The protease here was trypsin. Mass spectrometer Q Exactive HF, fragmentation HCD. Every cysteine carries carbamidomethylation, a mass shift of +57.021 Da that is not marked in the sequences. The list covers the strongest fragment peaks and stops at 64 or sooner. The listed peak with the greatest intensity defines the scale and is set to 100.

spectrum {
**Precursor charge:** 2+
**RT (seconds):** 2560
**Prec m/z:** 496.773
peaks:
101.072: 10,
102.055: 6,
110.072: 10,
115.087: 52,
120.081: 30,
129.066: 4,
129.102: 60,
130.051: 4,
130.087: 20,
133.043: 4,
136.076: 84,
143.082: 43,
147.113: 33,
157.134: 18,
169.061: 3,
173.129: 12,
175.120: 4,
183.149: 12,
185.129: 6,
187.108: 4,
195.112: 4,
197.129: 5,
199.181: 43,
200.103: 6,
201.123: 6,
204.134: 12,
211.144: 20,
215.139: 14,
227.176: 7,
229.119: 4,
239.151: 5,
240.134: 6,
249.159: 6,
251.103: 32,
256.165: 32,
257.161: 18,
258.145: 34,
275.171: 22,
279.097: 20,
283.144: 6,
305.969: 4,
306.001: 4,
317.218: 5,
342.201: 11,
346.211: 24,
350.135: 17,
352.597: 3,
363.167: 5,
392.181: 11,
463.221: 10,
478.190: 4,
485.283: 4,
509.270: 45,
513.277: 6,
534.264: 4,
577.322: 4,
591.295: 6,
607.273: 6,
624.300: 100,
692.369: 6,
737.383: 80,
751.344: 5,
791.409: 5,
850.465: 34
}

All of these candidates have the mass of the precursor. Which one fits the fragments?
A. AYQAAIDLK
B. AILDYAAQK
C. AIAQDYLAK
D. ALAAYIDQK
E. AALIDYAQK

E; AALIDYAQK. The b and y ions that match come to 2 for A, 4 for B, 4 for C, 5 for D and 9 for E.

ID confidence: 0.99
Labelled peaks: 147.113 y1; 275.171 y2; 346.211 y3; 509.270 y4; 624.300 y5; 737.383 y6; 850.465 y7; 143.082 b2; 256.165 b3; 129.102 y1-H2O; 130.087 y1-NH3; 257.161 y2-H2O; 258.145 y2-NH3; 607.273 y5-NH3; 115.087 a2; 157.134 int. AL-CO; 185.129 int. AL; 199.181 int. LI-CO; 200.103 int. AQ; 201.123 int. ID-CO; 227.176 int. LI; 229.119 int. ID; 251.103 int. DY-CO; 279.097 int. DY; 342.201 int. LID; 350.135 int. DYA; 363.167 int. YAQ; 392.181 int. IDY; 463.221 int. IDYA; 478.190 int. DYAQ; 101.072 immonium Q; 136.076 immonium Y